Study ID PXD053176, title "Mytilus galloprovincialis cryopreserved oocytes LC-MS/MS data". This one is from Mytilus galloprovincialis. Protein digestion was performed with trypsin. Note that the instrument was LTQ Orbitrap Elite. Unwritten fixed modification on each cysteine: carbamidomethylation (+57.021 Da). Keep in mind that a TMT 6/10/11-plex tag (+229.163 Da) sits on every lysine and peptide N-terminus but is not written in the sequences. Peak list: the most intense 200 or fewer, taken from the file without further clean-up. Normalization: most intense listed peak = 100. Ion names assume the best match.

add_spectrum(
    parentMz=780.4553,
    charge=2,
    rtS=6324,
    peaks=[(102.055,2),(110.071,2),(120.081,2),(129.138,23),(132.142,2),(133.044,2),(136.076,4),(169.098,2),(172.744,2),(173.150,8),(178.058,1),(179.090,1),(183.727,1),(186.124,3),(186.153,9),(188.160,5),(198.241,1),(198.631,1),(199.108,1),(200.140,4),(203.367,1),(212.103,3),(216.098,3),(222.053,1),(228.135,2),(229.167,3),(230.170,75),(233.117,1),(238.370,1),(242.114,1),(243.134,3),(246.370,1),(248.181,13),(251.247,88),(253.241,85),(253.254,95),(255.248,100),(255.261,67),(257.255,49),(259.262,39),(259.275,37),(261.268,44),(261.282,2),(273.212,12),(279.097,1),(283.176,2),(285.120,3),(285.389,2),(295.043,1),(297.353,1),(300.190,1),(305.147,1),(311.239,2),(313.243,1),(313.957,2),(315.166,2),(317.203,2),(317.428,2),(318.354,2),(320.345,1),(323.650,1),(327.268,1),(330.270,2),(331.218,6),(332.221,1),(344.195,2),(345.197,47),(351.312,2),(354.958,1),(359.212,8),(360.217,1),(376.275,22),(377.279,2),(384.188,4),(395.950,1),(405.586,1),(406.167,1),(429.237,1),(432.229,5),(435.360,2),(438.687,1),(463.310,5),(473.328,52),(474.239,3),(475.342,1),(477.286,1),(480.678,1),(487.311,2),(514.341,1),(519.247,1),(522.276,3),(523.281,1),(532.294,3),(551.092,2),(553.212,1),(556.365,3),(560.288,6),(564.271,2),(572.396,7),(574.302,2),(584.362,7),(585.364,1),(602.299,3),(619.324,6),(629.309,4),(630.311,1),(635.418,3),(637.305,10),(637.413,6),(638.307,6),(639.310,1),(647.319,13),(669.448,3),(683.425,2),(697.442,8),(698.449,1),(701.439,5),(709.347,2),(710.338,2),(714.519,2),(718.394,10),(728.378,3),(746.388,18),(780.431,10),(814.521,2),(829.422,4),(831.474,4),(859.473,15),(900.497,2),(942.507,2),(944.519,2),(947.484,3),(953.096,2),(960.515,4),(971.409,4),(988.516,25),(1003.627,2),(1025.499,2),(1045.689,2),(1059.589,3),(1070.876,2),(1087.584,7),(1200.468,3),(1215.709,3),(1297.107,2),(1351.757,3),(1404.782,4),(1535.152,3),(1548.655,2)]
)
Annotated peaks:
376.275  y1+ +K
473.328  y2+ +P
572.396  y3+ +V
701.439  y4+ +E
814.521  y5+ +I
1215.709  y9+
345.197  b1+ +N[+0.9840]
432.229  b2+ +S
560.288  b3+ +Q
647.319  b4+ +S
746.388  b5+ +V
859.473  b6+ +I
988.516  b7+ +E
1087.584  b8+ +V
683.425  y4-H2O+
629.309  b4-H2O+
728.378  b5-H2O+
317.203  a1+
532.294  a3+
619.324  a4+
718.394  a5+
831.474  a6+
960.515  a7+
1059.589  a8+
300.190  int. SVI
315.166  int. QSV
429.237  int. SVIE
102.055  Imm-E
230.170  whole tag
129.138  reporter ion
377.279  y1+ isotope
630.311  b4-H2O+ isotope
Best match: N[+0.9840]SQSVIEVPK, near certain
PTMs: deamidation on N1; Chemical formula: C63[13C]8H120N14[15N]2O22; Mass error: -0.8 ppm; Bonds covered: 9 of 9; Taxon: Mytilus galloprovincialis; Neutral mass: 1558.896 Da; Order taken from the database: none